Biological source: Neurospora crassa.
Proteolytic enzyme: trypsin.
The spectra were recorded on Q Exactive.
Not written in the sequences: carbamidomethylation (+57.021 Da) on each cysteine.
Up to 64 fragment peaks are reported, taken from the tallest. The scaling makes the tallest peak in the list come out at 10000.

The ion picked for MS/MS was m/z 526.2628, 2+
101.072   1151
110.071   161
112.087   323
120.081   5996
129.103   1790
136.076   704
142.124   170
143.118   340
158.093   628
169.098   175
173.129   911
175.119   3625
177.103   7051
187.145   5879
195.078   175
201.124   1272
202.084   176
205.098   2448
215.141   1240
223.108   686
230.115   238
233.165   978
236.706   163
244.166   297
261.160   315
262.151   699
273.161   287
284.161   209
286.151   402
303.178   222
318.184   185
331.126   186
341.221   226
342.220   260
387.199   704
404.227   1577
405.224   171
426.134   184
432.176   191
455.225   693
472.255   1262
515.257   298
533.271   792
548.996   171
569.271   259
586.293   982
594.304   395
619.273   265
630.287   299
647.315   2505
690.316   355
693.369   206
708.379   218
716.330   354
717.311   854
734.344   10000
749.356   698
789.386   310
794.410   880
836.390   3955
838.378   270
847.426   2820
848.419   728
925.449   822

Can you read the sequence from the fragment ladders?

A precursor at m/z 526.2628 with charge 2+ means a neutral mass of 1050.511 Da.

Beginning at water plus a proton (19.018), read the y ions from the C-terminus:
y1 175.119: +156.101 = R
y2 303.178: +128.059 = Q
y3 404.227: +101.049 = T
y4 533.271: +129.044 = E
y5 647.315: +114.044 = N
y6 734.344: +87.029 = S
y7 847.426: +113.082 = L/I
The whole peptide (MH+) lies 204.09 above the last y ion, matching a gap that could be F + G

b ladder from the N-terminus, baseline proton = 1.007:
b2 205.098: +204.091 = a gap that could be F + G
b3 318.184: +113.086 = L/I
b? 749.356: +431.172 = an open gap
Final b -> MH+ less water: 284.15 = a gap that could be Q + R

Putting the steps together: (204.091 Da)LSNETQR. This is not a full sequence. Leu and Ile weigh the same, so both are written L.

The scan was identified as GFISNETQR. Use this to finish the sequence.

204.091 Da is GF, whose residues add up to 204.090.
Calculated mass 1050.509 Da; observed 1050.511 Da.

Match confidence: 99%
Interpreted peaks: y6 734.344 | a2 177.103 | imm F 120.081 | y1 175.119 | y7 847.426 | y5 647.315 | b2 205.098 | y3 404.227 | int(IS) 201.124 | imm Q 101.072 | int(FI-28) 233.165 | int(IS-28) 173.129 | y6-17 717.311 | y4 533.271 | b4-18 387.199 | b7 749.356 | y1-17 158.093 | y2-17 286.151 | y6-18 716.330 | imm R-17 112.087 | int(FI) 261.160 | b6-18 630.287 | y4-18 515.257 | int(TQ) 230.115 | y2 303.178 | int(SNET) 432.176 | int(SNE) 331.126 | b3 318.184 | int(SN) 202.084